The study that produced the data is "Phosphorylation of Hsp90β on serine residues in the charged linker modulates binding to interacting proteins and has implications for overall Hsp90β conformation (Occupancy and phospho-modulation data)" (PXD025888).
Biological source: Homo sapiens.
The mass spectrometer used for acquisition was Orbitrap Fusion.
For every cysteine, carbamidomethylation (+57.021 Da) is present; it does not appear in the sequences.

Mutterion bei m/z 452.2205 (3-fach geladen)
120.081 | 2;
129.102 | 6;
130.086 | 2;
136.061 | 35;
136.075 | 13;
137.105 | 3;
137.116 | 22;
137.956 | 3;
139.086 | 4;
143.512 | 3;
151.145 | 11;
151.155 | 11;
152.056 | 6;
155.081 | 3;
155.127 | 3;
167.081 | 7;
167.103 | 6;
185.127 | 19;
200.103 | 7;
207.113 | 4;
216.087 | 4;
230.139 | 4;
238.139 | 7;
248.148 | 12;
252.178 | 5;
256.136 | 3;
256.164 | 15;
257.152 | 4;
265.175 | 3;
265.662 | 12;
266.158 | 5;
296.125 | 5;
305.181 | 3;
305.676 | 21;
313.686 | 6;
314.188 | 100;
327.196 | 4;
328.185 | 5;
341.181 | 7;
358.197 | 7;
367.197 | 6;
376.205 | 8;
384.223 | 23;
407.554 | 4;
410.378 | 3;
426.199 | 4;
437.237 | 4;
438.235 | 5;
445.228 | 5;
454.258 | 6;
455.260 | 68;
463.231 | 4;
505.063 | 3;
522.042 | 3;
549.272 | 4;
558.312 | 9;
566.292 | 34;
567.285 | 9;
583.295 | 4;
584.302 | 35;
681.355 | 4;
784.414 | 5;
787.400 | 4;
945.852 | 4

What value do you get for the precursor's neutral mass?
In daltons, 1353.640, from (m/z − 1.00728) × 3.

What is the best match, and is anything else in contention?
1. EK[Label:13C(6)15N(2)]QLS[Phospho]PEAQAR[Label:13C(6)15N(4)]	very strong, 99%

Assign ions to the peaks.
| m/z | ion |
|---|---|
| 185.127 | y1 |
| 256.164 | y2 |
| 384.223 | y3 |
| 455.260 | y4 |
| 584.302 | y5 |
| 681.355 | y6 |
| 341.181 | y6++ |
| 266.158 | b2 |
| 367.197 | y3-NH3 |
| 438.235 | y4-NH3 |
| 566.292 | y5-H2O |
| 248.148 | b2-H2O |
| 376.205 | b3-H2O |
| 426.199 | int. PEAQ |

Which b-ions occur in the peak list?
b2.

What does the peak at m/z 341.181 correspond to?
m/z 341.181 is assigned as y6++, that is, the last 6 residues (PEAQAR), charge 2+.